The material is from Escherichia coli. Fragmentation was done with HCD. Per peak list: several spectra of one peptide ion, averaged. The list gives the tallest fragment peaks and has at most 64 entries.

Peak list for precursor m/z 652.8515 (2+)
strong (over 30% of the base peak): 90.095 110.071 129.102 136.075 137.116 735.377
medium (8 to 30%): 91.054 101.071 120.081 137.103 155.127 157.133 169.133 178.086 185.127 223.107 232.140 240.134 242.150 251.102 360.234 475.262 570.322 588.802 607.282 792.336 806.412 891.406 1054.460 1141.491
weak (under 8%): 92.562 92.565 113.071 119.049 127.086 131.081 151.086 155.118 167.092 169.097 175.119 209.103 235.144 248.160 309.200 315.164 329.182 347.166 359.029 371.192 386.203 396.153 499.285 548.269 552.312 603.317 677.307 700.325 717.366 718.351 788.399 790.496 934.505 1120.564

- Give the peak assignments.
  360.234 -> y3; 475.262 -> y4; 735.377 -> y6; 806.412 -> y7; 934.505 -> y8; 1120.564 -> y10; 185.127 -> b2; 242.150 -> b3; 371.192 -> b4; 499.285 -> b5; 570.322 -> b6; 129.102 -> y1-H2O; 718.351 -> y6-NH3; 552.312 -> b6-H2O; 157.133 -> a2; 315.164 -> internal-GEK; 329.182 -> internal-EKA; 386.203 -> internal-GEKA; 136.075 -> imm(Y)

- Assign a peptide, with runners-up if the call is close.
  * ALGEKAPYN[Deamidated]GRK - very strong, 99%

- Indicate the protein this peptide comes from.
  Enolase (eno, P0A6P9), residues 415 to 426.

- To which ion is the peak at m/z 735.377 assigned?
  Identity of m/z 735.377: y6 - the last 6 residues (PYNGRK), charge 1+.